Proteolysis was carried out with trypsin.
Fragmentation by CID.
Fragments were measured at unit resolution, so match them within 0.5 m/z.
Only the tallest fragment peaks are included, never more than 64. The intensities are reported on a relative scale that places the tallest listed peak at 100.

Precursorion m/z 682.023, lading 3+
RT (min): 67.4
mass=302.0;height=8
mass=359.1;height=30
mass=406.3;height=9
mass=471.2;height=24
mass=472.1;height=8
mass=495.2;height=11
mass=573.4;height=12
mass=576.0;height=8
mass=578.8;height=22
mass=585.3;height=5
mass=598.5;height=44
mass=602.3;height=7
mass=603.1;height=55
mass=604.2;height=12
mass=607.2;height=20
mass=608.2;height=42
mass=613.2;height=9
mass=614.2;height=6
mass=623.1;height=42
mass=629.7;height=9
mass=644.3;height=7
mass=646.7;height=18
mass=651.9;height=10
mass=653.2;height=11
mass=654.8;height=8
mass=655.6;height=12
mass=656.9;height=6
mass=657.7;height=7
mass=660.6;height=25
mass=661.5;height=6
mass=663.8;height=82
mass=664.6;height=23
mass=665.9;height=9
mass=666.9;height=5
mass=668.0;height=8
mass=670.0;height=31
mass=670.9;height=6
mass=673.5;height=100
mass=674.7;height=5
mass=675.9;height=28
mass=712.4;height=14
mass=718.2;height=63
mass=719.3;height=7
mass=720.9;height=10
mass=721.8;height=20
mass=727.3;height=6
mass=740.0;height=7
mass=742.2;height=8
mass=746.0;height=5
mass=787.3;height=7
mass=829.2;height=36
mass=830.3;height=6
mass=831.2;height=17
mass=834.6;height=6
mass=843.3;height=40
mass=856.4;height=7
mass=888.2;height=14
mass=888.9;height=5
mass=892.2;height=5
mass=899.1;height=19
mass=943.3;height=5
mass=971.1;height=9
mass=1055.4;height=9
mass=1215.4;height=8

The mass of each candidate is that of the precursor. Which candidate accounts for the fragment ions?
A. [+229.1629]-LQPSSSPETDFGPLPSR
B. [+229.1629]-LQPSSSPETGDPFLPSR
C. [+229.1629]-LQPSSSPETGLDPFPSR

C fits best. How many b and y ions match? 13 for A, 14 for B and 16 for C.

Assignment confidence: secure, 99%
Marked peaks: y5++ 302.0, y3 359.1, b2 471.2, b2 13C 472.1, y9++ 495.2, b9++ 578.8, y5 603.1, y5 13C 604.2, b10++ 607.2, y11++ 608.2, y12++ 651.9, b11-H2O++ 654.8, b11++ 663.8, prec-H2O+++ 675.9, b12-H2O++ 712.4, y6 718.2, y6 13C 719.3, b12++ 721.8, b5 742.2, y15++ 787.3, b6 829.2, b6 13C 830.3, y7 831.2, b14++ 843.3, y8 888.2, b8 1055.4, y11 1215.4